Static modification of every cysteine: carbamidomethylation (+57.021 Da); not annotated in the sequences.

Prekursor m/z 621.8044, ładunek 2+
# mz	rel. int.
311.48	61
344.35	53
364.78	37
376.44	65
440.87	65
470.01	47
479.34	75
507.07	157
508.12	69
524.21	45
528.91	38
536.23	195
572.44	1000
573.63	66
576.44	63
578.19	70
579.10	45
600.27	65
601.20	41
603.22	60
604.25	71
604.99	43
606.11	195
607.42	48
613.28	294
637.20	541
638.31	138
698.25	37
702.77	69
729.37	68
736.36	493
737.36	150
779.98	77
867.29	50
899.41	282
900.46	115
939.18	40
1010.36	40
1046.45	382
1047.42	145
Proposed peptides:
* VPFYVTCSNR [99%]
Modifications: only the fixed ones
Molecular formula: C55H83N15O16S
Theoretical neutral mass: 1241.5863 Da
Precursor mass error: +6.4 ppm
Neutral mass: 1241.594 Da
Stretches of unproven order: S8-R10
Peaks accounted for:
ion	m/z
a4	479.34
b4	507.07
b4 iso1	508.12
y4	536.23
y9++	572.44
y5	637.20
y5 iso1	638.31
y6	736.36
y6 iso1	737.36
b7	867.29
y7	899.41
y7 iso1	900.46
y8	1046.45
y8 iso1	1047.42

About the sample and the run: Taxonomy: Oryza sativa. The sample: material: undifferentiated cultured cells; extract: tryptic digest; fraction: IEF fraction 5. The protein sample was treated with trypsin for digestion. Data were collected on LTQ Orbitrap. The fragment scans are low resolution (about ±0.5 m/z).